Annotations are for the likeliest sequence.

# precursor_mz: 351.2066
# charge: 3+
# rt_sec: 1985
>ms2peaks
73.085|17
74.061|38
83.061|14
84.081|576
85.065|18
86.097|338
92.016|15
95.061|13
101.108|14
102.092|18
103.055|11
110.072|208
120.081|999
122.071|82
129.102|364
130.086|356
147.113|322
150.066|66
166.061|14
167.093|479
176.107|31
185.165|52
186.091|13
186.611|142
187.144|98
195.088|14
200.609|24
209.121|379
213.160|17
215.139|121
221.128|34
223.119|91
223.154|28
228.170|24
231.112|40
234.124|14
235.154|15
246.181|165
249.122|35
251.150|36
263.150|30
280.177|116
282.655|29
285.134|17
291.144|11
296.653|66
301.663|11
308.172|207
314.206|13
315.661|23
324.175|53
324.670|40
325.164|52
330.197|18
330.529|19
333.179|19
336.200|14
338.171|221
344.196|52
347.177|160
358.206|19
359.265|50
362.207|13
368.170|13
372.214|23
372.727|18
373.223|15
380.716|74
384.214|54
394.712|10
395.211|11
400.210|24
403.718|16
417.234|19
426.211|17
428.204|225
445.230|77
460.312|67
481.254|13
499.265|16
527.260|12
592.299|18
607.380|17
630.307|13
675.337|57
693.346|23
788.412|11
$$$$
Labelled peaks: 147.113 [y1] | 74.061 [y1^2+] | 246.181 [y2] | 359.265 [y3] | 460.312 [y4] | 607.380 [y5] | 372.727 [y6^2+] | 308.172 [b2] | 445.230 [b3] | 223.119 [b3^2+] | 592.299 [b4] | 296.653 [b4^2+] | 693.346 [b5] | 347.177 [b5^2+] | 403.718 [b6^2+] | 129.102 [y1-H2O] | 130.086 [y1-NH3] | 228.170 [y2-H2O] | 675.337 [b5-H2O] | 338.171 [b5-H2O^2+] | 788.412 [b6-H2O] | 394.712 [b6-H2O^2+] | 167.093 [a1] | 280.177 [a2] | 417.234 [a3] | 185.165 [int(LV-CO)] | 187.144 [int(TL-CO)] | 213.160 [int(LV)] | 215.139 [int(TL)] | 221.128 [int(FT-CO)] | 223.154 [int(LH-CO)] | 231.112 [int(FT-H2O)] | 249.122 [int(FT)] | 251.150 [int(LH)] | 285.134 [int(HF)] | 314.206 [int(TLV)] | 344.196 [int(FTL-H2O)] | 362.207 [int(FTL)] | 499.265 [int(LHFT)] | 84.081 [imm. K-NH3] | 86.097 [imm. L/I] | 101.108 [imm. K] | 110.072 [imm. H] | 120.081 [imm. F]
Putative peptide: H[+57.0215]LHFTLVK (prob. 55%) or [+57.0215]-HLHFTLVK (prob. 30%)
Observed mass: 1050.598 Da

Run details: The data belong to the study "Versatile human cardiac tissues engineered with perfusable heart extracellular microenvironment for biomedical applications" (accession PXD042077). Species of origin: Sus scrofa domesticus. Experimental condition: material: decellularized heart extracellular matrix hydrogel. The protease here was trypsin. Acquired on Q Exactive HF with HCD.